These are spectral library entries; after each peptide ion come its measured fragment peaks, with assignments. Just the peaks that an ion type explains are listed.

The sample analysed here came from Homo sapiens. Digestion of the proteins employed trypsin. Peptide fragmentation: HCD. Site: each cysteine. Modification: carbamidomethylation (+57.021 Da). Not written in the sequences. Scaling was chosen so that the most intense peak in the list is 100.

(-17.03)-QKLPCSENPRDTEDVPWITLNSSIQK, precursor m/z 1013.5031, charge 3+
222.123 | 4.9 = b2-H2O
240.134 | 16.7 = b2
242.151 | 3.8 = internal IQ
256.144 | 8.4 = internal PW-CO
258.144 | 7.8 = y2-NH3
275.171 | 10.1 = y2
284.139 | 22.2 = internal PW
325.223 | 3.8 = a3
335.209 | 21.0 = b3-H2O
353.218 | 29.9 = b3
397.222 | 10.0 = internal PWI
475.289 | 3.9 = y4
562.319 | 8.6 = y5
643.860 | 45.0 = y11 2+
654.802 | 4.2 = b11 2+
676.363 | 16.5 = y6
714.306 | 4.3 = internal PRDTED
789.447 | 16.4 = y7
826.377 | 4.5 = b7
827.364 | 43.6 = b14 2+
868.379 | 3.7 = b15-NH3 2+
876.896 | 36.9 = b15 2+
890.497 | 64.8 = y8
896.099 | 11.0 = y23 3+
925.414 | 9.0 = b16 2+
940.416 | 9.1 = b8
1003.580 | 39.3 = y9
1018.462 | 11.7 = b17 2+
1075.003 | 11.5 = b18 2+
1107.062 | 10.4 = y19 2+
1171.596 | 3.6 = y20 2+
1189.661 | 23.4 = y10
1215.099 | 11.1 = y21 2+
1269.696 | 4.2 = y11-NH3
1286.712 | 100.0 = y11
1295.109 | 4.6 = y22 2+
1343.648 | 41.9 = y23 2+
1653.712 | 20.7 = b14
1752.784 | 44.2 = b15
Match probability: 99%